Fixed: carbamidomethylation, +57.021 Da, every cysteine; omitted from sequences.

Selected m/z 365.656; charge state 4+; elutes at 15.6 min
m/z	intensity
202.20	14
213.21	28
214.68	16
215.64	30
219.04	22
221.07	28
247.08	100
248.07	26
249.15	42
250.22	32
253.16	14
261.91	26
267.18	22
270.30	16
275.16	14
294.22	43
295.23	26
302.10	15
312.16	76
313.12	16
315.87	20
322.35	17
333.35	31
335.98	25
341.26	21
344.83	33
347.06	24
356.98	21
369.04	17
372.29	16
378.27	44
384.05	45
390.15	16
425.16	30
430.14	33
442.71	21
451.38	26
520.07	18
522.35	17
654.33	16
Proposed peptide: EYEHSCDNLHR
Estimated probability: 99%
Competing matches: none
Modifications: only the fixed ones | Chemical formula: C59H86N20O22S | Calculated monoisotopic mass: 1458.5946 Da | Explained intensity: 26% | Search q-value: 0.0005 | Protein match: UPF0111 protein YkaA (ykaA, O34454) | Protein positions: 147-157 | Species: Bacillus subtilis | Order not fixed by the main ion series: E1-E3, S5-C6, H10-R11
Assigned peaks: 312.16 (y2), 425.16 (y3), 270.30 (y4++), 654.33 (y5), 219.04 (y5+++), 451.38 (y7++), 520.07 (y8++), 347.06 (y8+++), 294.22 (y2-H2O), 275.16 (b2-H2O)

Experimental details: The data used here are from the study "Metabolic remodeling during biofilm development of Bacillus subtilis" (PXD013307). Organism: Bacillus subtilis subsp. subtilis NCIB 3610 = ATCC 6051 = DSM 10. Conditions of this sample: strain: NCIB 3610; material: pellicle biofilm cells; time: 32 h. Cleavage enzyme: trypsin. Fragmented using HCD. Expect fragment mass errors of up to 0.5 m/z.